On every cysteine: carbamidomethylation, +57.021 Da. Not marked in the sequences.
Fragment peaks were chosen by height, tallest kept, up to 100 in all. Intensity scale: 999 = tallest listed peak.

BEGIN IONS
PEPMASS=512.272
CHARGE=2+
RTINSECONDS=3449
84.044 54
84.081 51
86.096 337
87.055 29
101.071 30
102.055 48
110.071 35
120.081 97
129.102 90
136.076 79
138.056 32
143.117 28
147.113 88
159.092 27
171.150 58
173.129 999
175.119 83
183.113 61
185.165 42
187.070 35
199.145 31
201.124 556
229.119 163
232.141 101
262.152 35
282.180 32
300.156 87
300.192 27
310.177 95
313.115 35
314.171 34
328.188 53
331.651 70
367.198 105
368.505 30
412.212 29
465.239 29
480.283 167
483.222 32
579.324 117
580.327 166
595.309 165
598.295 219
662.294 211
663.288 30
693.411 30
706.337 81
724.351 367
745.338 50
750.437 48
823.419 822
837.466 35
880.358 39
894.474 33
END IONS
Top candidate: SLVEDLGYK [very strong, 99%]
Calculated mass: 1022.5284 Da
Cleavages seen: 7 of 8
Precursor neutral mass: 1022.529 Da
Peak assignments: y1 147.113, y2 310.177, y3 367.198, y4 480.283, y5 595.309, y6 724.351, y7 823.419, y7++ 412.212, b2 201.124, b3 300.192, y1-H2O 129.102, y6-H2O 706.337, b2-H2O 183.113, b3-H2O 282.180, a2 173.129, int. VE 229.119, imm. E-H2O 84.044, imm. K-NH3 84.081, imm. L/I 86.096, imm. E 102.055, imm. Y 136.076

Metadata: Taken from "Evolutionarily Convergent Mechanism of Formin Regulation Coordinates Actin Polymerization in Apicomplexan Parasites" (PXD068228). The origin of the sample is Toxoplasma gondii ME49. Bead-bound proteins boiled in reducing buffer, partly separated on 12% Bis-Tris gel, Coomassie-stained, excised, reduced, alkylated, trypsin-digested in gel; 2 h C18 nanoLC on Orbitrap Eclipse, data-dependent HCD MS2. Sample details: strain: ME49; extract: in-gel tryptic digest. Peptides were generated by digestion with trypsin. The mass spectrometer used for acquisition was Orbitrap Eclipse.